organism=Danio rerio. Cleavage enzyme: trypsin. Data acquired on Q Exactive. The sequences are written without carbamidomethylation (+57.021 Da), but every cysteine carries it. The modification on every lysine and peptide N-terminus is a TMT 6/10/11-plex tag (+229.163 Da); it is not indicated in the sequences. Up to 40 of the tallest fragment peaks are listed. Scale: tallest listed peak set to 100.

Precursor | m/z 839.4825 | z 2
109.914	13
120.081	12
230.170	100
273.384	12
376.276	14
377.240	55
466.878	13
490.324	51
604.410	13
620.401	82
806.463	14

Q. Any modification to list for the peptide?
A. None to report.

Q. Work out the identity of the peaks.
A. y1 = 376.276; y3 = 620.401; y5 = 806.463; b1 = 377.240; b2 = 490.324; immonium F = 120.081; intact tag = 230.170

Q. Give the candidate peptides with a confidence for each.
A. FLIGPDGEPFK
Assignment confidence: secure, 99%
Lower-ranked matches: none

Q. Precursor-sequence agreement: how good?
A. With a calculated m/z of 839.4844, the error comes to -2.3 ppm.

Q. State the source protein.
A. Glutathione peroxidase (gpx1a, A0A8M1N370), residues 158 to 168.

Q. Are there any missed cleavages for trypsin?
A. Zero missed sites.

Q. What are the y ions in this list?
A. y1, y3 and y5.